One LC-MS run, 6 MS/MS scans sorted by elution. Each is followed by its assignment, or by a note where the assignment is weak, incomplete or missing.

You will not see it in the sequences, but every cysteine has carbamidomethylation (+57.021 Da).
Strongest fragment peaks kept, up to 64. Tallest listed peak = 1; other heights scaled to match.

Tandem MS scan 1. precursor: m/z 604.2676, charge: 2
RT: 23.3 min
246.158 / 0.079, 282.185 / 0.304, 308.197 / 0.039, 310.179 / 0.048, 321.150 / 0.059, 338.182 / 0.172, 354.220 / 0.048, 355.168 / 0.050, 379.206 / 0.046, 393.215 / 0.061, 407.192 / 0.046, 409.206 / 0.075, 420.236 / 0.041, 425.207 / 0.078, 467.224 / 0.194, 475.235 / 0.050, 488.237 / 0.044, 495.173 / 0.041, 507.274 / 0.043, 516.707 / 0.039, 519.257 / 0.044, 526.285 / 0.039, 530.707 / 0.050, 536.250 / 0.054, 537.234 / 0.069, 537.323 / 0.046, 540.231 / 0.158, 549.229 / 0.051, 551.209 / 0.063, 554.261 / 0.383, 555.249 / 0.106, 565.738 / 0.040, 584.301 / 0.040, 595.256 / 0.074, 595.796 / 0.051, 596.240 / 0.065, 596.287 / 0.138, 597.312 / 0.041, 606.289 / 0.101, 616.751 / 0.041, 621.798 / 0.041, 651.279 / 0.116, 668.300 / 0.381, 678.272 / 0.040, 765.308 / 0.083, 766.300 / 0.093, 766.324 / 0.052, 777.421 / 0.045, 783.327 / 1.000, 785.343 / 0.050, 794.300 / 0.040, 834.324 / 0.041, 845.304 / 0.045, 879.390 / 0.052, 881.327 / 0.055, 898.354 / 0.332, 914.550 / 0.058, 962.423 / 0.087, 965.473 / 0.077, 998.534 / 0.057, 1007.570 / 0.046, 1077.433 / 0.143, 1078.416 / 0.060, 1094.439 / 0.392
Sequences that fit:
1. IN[Ammonia-loss]VDDNSEYR (prob. 0.75)
Peak identities: 310.179 -> b3, 338.182 -> y2, 407.192 -> b4-18, 425.207 -> b4, 467.224 -> y3, 536.250 -> y4-18, 537.234 -> y4-17, 540.231 -> b5, 554.261 -> y4, 595.256 -> precursor-18^2, 651.279 -> y5-17, 668.300 -> y5, 766.300 -> y6-17, 783.327 -> y6, 881.327 -> y7-17, 898.354 -> y7, 1094.439 -> y9

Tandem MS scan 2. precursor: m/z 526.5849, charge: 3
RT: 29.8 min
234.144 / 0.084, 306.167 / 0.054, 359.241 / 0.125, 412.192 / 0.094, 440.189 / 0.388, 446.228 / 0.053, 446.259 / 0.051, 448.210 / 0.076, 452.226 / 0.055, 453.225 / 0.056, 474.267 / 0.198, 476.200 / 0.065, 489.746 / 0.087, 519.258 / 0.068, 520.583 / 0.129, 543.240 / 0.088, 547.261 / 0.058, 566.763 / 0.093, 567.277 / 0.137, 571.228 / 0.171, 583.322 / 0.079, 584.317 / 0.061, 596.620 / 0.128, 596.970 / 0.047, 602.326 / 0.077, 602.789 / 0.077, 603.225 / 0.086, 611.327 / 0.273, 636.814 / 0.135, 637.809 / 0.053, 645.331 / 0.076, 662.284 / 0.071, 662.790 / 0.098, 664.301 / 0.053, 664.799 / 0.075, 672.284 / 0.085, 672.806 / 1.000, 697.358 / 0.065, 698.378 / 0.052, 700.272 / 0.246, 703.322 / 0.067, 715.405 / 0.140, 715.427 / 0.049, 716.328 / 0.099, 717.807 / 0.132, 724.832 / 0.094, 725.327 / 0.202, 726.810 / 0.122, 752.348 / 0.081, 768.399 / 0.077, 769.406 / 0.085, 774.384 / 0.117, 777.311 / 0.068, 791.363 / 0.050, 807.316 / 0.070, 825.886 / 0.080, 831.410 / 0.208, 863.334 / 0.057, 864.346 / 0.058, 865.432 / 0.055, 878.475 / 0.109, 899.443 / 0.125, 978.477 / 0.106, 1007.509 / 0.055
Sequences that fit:
1. RN[Ammonia-loss]GEMEYLRPDSK (prob. 0.70)
Peak identities: 234.144 -> y2, 412.192 -> a4, 440.189 -> b4, 446.228 -> y4, 520.583 -> precursor-18^3, 566.763 -> b9^2, 571.228 -> b5, 584.317 -> y5-18, 602.326 -> y5, 672.806 -> b11^2, 698.378 -> y6-17, 700.272 -> b6, 715.405 -> y6, 716.328 -> b12^2, 863.334 -> b7, 878.475 -> y7, 1007.509 -> y8

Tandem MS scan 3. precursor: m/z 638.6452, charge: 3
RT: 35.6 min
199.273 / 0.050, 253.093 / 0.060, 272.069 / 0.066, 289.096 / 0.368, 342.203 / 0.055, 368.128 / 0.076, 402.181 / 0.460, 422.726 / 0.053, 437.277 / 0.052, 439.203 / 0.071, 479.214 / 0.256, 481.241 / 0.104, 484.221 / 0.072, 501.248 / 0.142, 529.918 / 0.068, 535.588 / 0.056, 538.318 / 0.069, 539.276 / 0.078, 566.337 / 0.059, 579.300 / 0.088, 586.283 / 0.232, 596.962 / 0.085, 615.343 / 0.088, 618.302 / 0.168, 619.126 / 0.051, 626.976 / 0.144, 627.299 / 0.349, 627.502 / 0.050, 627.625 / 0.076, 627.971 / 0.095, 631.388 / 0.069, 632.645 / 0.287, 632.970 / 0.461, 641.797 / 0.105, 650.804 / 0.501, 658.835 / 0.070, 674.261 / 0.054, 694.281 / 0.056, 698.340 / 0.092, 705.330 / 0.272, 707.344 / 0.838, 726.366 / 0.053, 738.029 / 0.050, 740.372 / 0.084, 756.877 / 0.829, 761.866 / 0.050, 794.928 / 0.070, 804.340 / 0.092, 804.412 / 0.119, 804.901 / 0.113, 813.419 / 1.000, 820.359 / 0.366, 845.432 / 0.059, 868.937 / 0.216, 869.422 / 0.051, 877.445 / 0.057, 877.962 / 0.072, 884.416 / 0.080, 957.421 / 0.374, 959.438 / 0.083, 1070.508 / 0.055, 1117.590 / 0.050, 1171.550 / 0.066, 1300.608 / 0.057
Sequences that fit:
1. CQLVLETLHDSHNGYK (prob. 0.75)
Peak identities: 253.093 -> internal-HD, 272.069 -> b2-17, 289.096 -> b2, 342.203 -> internal-VLE, 402.181 -> b3, 479.214 -> y8^2, 481.241 -> y4, 484.221 -> b4-17, 501.248 -> b4, 539.276 -> b9-17^2, 586.283 -> y10^2, 618.302 -> y5, 632.645 -> precursor-18^3, 632.970 -> precursor-17^3, 641.797 -> y11-18^2, 650.804 -> y11^2, 698.340 -> y12-18^2, 705.330 -> y6, 707.344 -> y12^2, 756.877 -> y13^2, 804.412 -> y14-18^2, 804.901 -> y14-17^2, 813.419 -> y14^2, 820.359 -> y7, 868.937 -> y15-17^2, 877.445 -> y15^2, 884.416 -> b15^2, 957.421 -> y8, 1070.508 -> y9, 1171.550 -> y10, 1300.608 -> y11

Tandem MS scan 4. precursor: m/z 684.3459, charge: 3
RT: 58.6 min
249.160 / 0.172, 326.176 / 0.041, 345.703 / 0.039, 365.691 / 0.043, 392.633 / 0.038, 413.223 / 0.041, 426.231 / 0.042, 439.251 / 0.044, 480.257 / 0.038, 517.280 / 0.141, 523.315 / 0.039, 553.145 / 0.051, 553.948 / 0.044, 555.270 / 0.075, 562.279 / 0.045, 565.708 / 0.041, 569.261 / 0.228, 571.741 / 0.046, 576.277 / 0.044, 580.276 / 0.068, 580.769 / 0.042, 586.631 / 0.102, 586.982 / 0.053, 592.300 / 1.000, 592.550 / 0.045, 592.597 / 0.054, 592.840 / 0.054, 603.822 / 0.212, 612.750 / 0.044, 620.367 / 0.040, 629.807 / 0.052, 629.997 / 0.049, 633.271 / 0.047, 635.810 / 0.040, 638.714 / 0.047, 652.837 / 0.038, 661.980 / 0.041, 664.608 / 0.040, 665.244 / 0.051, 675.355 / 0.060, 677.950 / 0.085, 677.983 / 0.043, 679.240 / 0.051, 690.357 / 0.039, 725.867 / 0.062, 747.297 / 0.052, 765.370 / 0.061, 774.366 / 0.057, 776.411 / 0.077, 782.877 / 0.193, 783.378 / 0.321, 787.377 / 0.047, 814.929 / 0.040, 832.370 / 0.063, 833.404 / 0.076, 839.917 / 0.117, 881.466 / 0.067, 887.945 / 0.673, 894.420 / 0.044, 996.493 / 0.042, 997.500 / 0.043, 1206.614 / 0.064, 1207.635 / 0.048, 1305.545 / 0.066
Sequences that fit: unassigned

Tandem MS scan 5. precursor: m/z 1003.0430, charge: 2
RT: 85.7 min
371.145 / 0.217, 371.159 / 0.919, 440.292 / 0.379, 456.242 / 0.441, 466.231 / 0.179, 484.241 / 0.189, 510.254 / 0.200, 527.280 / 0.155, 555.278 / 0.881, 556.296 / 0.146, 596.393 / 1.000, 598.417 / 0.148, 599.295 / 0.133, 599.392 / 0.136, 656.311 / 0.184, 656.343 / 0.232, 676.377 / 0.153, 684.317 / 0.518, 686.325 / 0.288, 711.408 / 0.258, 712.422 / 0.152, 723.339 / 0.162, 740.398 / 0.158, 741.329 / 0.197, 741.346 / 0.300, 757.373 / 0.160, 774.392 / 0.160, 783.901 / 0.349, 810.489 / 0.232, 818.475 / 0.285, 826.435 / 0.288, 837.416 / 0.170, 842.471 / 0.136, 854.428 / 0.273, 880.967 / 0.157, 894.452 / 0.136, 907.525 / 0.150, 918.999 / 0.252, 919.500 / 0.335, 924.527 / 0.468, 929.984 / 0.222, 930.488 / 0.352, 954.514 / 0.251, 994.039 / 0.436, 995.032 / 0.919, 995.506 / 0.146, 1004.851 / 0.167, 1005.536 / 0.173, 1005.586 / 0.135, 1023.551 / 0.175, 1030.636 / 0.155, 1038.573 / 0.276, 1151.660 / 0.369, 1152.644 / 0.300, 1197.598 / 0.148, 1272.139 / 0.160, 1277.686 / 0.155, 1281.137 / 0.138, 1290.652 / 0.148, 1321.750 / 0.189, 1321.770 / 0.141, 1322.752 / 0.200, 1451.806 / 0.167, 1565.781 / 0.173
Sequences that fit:
1. PASDLAEGLLNNVDRPPVK (prob. 0.99)
PTMs: none; Molecular formula: C87H145N25O29
Peak identities: 371.159 -> b4, 440.292 -> y4, 466.231 -> b5-18, 484.241 -> b5, 527.280 -> a6, 555.278 -> b6, 596.393 -> y5, 684.317 -> b7, 711.408 -> y6, 723.339 -> b8-18, 741.346 -> b8, 774.392 -> b15-18^2, 810.489 -> y7, 826.435 -> a9, 854.428 -> b9, 918.999 -> y17^2, 919.500 -> y17^2+i, 924.527 -> y8, 929.984 -> b18^2, 930.488 -> b18^2+i, 954.514 -> y18^2, 994.039 -> precursor-18^2, 1038.573 -> y9, 1151.660 -> y10, 1321.750 -> y12, 1322.752 -> y12+i, 1565.781 -> b15

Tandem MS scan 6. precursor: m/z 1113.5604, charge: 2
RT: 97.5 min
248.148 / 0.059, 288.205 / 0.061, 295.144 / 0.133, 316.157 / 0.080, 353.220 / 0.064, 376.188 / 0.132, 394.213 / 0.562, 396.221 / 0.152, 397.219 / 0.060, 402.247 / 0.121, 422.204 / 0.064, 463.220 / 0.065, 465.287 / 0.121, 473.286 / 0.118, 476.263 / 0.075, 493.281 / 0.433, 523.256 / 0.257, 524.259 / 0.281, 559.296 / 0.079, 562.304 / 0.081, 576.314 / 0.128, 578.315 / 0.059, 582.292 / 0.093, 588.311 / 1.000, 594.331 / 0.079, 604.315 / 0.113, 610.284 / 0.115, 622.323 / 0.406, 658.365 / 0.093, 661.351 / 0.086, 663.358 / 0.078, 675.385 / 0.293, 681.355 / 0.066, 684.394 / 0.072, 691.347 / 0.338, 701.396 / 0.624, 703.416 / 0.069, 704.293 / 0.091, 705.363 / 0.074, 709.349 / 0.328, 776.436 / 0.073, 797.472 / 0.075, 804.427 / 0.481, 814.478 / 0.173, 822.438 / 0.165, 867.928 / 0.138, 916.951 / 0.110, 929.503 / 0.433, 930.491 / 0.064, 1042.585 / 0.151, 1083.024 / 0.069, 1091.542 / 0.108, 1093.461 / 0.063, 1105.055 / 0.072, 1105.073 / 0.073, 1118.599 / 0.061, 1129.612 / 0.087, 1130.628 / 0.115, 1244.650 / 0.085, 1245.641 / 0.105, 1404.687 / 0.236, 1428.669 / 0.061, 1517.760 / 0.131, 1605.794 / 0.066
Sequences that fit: no reliable match

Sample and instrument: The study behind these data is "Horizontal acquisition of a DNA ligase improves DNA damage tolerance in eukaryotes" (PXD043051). The origin of the sample is Adineta vaga. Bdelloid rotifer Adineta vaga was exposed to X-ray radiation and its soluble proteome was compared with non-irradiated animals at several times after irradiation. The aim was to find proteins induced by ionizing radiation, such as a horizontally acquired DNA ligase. Experimental condition: material: whole animal soluble protein extract. The peptides result from digestion with trypsin. Tandem mass spectra were obtained on timsTOF Pro.